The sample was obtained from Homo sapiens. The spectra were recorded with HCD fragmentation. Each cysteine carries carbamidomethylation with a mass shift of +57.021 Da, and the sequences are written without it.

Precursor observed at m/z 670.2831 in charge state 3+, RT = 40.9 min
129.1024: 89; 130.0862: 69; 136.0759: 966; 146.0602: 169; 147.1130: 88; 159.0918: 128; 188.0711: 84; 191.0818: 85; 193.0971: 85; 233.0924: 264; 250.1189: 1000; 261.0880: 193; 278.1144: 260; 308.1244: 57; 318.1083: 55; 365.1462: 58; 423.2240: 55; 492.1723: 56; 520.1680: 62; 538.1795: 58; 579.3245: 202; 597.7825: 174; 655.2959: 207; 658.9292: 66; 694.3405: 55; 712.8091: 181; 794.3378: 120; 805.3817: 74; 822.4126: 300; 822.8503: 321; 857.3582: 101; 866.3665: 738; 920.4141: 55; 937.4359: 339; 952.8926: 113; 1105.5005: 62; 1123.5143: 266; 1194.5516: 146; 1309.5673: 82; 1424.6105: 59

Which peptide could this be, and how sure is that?
NYSGYDDAWDQDRFEK
Confidence in the match: 99%

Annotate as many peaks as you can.
147.1130 y1, 423.2240 y3, 579.3245 y4, 822.4126 y6, 937.4359 y7, 1123.5143 y8, 1194.5516 y9, 597.7825 y9²⁺, 1309.5673 y10, 655.2959 y10²⁺, 1424.6105 y11, 712.8091 y11²⁺, 794.3378 y12²⁺, 822.8503 y13²⁺, 866.3665 y14²⁺, 278.1144 b2, 365.1462 b3, 129.1024 y1-H2O, 130.0862 y1-NH3, 805.3817 y6-NH3, 920.4141 y7-NH3, 1105.5005 y8-H2O, 857.3582 y14-H2O²⁺, 261.0880 b2-NH3, 250.1189 a2, 308.1244 internal YSG, 136.0759 immonium Y, 159.0918 immonium W

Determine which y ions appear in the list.
y1, y3, y4, y6, y7, y8, y9, y10, y11, y12, y13 and y14.

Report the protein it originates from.
DNA-directed RNA polymerases I and III subunit RPAC1 (POLR1C, O15160), residues 32 to 47.